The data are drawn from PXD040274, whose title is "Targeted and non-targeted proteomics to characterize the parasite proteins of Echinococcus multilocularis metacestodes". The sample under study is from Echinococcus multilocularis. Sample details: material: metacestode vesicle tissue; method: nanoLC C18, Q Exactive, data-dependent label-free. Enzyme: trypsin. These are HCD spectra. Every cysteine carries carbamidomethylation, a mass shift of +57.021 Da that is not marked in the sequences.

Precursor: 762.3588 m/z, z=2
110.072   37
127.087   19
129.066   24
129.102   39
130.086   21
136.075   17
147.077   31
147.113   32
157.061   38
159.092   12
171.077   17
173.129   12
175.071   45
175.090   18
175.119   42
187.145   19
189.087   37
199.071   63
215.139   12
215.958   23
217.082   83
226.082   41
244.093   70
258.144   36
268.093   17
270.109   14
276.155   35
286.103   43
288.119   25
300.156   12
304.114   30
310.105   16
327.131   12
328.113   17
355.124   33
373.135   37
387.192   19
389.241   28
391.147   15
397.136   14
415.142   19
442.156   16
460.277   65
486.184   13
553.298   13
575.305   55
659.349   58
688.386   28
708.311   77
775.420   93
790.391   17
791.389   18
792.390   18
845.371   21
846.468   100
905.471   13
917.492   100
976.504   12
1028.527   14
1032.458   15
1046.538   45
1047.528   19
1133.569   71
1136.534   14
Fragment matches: y1 +K = 147.113 | y2 +E = 276.155 | y3 +L = 389.241 | y4 +A = 460.277 | y5 +D = 575.305 | y6 +I = 688.386 | y7 +S = 775.420 | y9 +AA = 917.492 | y10 +E = 1046.538 | y11 +S = 1133.569 | b2 +SS = 175.071 | b4 +SE = 391.147 | y1-H2O = 129.102 | y1-NH3 = 130.086 | y2-H2O = 258.144 | y10-H2O = 1028.527 | b2-H2O = 157.061 | b3-H2O = 244.093 | b4-H2O = 373.135 | a2 = 147.077 | SE-CO internal = 189.087 | SE-H2O internal = 199.071 | SE internal = 217.082 | SEA-H2O internal = 270.109 | SSE-H2O internal = 286.103 | SEA internal = 288.119 | IDA internal = 300.156 | SSE internal = 304.114
Candidate: SSSESEAASIDALEK
Confidence: 0.99
Modified residues: none | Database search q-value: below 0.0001